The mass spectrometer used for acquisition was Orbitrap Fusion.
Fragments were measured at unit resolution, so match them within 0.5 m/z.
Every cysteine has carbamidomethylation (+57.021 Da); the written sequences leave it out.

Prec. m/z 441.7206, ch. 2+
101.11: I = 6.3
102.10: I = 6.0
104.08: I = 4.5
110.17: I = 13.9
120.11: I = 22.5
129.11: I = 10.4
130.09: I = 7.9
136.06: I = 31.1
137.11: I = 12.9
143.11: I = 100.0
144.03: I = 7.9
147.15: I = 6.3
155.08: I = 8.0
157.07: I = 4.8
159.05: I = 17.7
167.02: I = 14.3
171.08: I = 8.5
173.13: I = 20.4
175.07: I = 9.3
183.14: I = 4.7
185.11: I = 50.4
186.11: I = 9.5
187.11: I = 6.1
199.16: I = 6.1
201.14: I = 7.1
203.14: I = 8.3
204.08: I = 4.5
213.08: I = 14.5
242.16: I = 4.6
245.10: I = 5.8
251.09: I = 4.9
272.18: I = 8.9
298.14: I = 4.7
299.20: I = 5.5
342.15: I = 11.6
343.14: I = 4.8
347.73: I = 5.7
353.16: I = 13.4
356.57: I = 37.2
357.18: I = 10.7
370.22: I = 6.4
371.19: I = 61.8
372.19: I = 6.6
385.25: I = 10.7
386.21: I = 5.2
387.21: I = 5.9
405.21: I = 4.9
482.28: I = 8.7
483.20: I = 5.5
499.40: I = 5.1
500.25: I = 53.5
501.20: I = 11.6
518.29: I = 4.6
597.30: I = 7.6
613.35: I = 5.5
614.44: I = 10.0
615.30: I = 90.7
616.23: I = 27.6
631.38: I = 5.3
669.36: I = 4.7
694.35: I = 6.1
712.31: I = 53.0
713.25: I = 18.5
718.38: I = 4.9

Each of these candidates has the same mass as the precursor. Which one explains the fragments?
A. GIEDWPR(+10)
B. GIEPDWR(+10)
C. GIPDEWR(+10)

C
b and y ion matches: 4 for A, 5 for B and 7 for C.

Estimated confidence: 99%
Labelled peaks:
a2+	143.11
imm W	159.05
y1-H2O+	167.02
b2+	171.08
y1+	185.11
y2-H2O+	353.16
y5++	356.57
y2+	371.19
y2+ M+1	372.19
y3-H2O+	482.28
y3+	500.25
y3+ M+1	501.20
y4-H2O+	597.30
y4+	615.30
y4+ M+1	616.23
y5-H2O+	694.35
y5+	712.31
y5+ M+1	713.25